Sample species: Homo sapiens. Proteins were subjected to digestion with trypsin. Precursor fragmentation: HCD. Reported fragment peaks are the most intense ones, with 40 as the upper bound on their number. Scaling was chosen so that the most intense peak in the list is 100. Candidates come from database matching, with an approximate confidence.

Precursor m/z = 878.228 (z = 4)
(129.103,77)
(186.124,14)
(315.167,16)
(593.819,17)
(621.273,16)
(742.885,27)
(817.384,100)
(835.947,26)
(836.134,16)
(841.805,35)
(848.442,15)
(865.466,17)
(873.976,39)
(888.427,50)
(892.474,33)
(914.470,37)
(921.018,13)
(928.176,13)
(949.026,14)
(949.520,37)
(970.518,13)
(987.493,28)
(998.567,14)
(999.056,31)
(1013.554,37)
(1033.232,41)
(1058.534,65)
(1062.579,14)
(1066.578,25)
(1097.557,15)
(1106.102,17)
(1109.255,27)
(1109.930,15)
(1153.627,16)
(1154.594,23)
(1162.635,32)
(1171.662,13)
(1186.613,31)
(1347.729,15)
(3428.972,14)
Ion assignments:
- y1-H2O, 129.103
- b2, 186.124
- b3, 315.167
- y11 2+, 593.819
- y5, 621.273
- b13 2+, 742.885
- y7, 817.384
- b22 3+, 841.805
- precursor-NH3 4+, 873.976
- y8, 888.427
- b15 2+, 892.474
- b16 2+, 949.026
- y9, 987.493
- b17 2+, 998.567
- y18 2+, 1013.554
- y10, 1058.534
- b18 2+, 1062.579
- b19 2+, 1106.102
- b20-H2O 2+, 1153.627
- b20 2+, 1162.635
- y11, 1186.613
- b12, 1347.729
Putative peptide: GKEVTSKLFDEIHWIIVQSLKAVAPVMNNDK
Reliability: 99%
PTMs: none | Matched intensity: 65% | Backbone bonds with an ion: 15 of 30 | From protein: Polyglutamylase complex subunit TTLL1 (TTLL1, O95922) | Location: 274-304 | Taxon: Homo sapiens | Observed mass: 3508.883 Da | Residues whose order the peaks leave open: G1-K2, V4-I12, W14-I15, P25-V26, M27-K31